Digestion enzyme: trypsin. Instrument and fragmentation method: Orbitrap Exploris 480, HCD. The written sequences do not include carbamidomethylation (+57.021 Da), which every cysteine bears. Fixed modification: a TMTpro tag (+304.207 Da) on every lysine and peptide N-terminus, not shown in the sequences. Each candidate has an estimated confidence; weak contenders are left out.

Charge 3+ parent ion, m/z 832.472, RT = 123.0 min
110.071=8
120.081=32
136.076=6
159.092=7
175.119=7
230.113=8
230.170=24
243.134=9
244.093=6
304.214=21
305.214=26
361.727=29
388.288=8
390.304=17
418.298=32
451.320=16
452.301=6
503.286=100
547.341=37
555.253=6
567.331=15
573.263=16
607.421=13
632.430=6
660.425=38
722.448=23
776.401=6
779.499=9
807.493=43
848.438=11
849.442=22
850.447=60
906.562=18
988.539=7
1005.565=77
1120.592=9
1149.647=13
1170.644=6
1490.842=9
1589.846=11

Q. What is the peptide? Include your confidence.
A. IELFVGGELIDPADDRK
How sure: 99%
Runners-up: none in contention

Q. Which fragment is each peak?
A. 120.08 is immonium F, 243.13 is int(EL), 244.09 is int(GGE), 304.21 is y2++, 305.21 is whole tag, 361.73 is y3++, 390.30 is a1, 418.30 is b1, 451.32 is y1, 503.29 is y6++, 547.34 is b2, 555.25 is int(PADDR), 607.42 is y2, 632.43 is a3, 660.43 is b3, 722.45 is y3, 779.50 is a4, 807.49 is b4, 906.56 is b5, 988.54 is y6-NH3, 1005.57 is y6, 1120.59 is y7, 1149.65 is b8, 1490.84 is b11, 1589.85 is y12

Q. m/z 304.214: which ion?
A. m/z 304.214 represents y2++, namely the last 2 residues (RK), charge 2+.